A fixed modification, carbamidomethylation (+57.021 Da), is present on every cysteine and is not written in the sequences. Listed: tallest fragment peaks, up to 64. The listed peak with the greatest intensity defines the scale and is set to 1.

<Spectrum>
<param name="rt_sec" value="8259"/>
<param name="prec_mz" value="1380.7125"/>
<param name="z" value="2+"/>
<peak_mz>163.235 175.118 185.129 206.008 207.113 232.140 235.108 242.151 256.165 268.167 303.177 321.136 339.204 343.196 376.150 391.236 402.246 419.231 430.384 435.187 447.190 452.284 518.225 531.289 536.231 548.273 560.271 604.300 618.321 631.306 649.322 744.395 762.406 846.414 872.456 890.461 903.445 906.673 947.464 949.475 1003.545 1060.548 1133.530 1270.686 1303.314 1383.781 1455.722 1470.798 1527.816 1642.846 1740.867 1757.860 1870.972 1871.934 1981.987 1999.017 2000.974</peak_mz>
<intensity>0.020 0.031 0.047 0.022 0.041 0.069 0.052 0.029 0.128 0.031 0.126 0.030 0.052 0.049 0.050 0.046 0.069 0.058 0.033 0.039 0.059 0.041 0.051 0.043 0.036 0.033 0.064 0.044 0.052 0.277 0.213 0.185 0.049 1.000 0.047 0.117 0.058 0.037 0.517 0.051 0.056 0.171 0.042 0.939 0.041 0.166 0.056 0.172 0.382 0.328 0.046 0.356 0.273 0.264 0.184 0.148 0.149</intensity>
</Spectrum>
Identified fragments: y(1) +R at 175.118; y(2) +G at 232.140; y(3) +A at 303.177; y(4) +V at 402.246; y(5) +E at 531.289; y(6) +S at 618.321; y(8) +PM at 846.414; y(9) +T at 947.464; y(10) +L at 1060.548; y(12) +PL at 1270.686; y(14) +SL at 1470.798; y(15) +G at 1527.816; y(16) +N(deam) at 1642.846; y(17) +D at 1757.860; y(18) +L at 1870.972; y(19) +Q at 1999.017; b(2) +AI at 185.129; b(3) +A at 256.165; b(4) +Y at 419.231; b(5) +E at 548.273; b(6) +T at 649.322; b(7) +I at 762.406; b(8) +Q at 890.461; b(9) +L at 1003.545; y(19)-NH3 at 1981.987; b(6)-H2O at 631.306; b(7)-H2O at 744.395; b(8)-H2O at 872.456; a(4) at 391.236; int AY-CO at 207.113; int AY at 235.108; int IQ at 242.151; int TIQ at 343.196; int MSEV at 447.190
Peptide matches:
  AIAYETIQLDN(deam)GSLPLLTPMSEVAGR	0.99
Formula: C121H198N30O41S
Calculated mass: 2759.4051 Da
Precursor mass error: +1.9 ppm
Residues whose order the peaks leave open: A1-I2, S13-L14, P15-L16, P19-M20

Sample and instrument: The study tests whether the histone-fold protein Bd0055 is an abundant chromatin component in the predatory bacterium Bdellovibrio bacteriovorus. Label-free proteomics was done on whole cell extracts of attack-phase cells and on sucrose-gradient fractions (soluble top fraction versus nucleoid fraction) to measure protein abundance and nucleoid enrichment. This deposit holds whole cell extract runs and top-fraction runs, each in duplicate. The sample: organism: Bdellovibrio bacteriovorus; material: cells; extract: whole cell extract; method: Q Exactive, HCD, 120 min gradient. Protease: trypsin. The peptide ions were fragmented by HCD.